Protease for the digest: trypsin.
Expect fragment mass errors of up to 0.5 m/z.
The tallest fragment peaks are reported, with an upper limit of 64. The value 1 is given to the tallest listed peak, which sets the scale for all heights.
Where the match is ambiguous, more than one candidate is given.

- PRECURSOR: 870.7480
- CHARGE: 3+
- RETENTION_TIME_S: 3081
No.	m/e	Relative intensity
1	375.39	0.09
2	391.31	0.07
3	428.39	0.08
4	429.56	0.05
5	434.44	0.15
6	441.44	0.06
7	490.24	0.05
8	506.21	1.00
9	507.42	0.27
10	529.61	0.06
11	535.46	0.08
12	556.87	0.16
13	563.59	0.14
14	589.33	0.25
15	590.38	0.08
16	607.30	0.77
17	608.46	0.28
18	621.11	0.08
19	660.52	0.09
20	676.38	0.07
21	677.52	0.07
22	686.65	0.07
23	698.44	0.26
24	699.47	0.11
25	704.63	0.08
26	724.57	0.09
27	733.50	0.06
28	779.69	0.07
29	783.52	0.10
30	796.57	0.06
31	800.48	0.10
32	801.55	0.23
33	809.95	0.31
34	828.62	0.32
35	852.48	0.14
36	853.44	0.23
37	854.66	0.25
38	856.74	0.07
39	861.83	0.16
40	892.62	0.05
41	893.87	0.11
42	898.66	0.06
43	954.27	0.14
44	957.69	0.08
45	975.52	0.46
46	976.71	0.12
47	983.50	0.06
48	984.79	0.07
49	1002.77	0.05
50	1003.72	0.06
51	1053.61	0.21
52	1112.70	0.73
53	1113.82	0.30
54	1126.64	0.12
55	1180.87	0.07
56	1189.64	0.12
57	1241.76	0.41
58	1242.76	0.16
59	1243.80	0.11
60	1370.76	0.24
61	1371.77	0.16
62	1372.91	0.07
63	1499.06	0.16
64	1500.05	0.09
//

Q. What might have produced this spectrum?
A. RSFDTPPPPMDEKHNYYTSISK - 0.99

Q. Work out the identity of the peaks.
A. 391.31 (b3); 434.44 (y4); 506.21 (b4); 535.46 (y5); 556.87 (y9++); 589.33 (b5-H2O); 590.38 (b5-H2O isotope); 607.30 (b5); 608.46 (b5 isotope); 621.11 (y10++); 698.44 (y6); 699.47 (y6 isotope); 704.63 (b6); 783.52 (b7-H2O); 801.55 (b7); 861.83 (y7); 898.66 (b8); 954.27 (y16++); 975.52 (y8); 976.71 (y8 isotope); 1002.77 (y17++); 1112.70 (y9); 1113.82 (y9 isotope); 1126.64 (b10); 1241.76 (b11); 1242.76 (b11 isotope); 1370.76 (b12); 1371.77 (b12 isotope); 1499.06 (b13); 1500.05 (b13 isotope)

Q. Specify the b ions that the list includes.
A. b3, b4, b5, b6, b7, b8, b10, b11, b12 and b13.

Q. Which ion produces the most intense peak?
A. The annotation at m/z 506.21 is b4, which stands for the first 4 residues (RSFD), charge 1+.

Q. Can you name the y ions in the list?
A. y4, y5, y6, y7, y8, y9, y10, y16 and y17.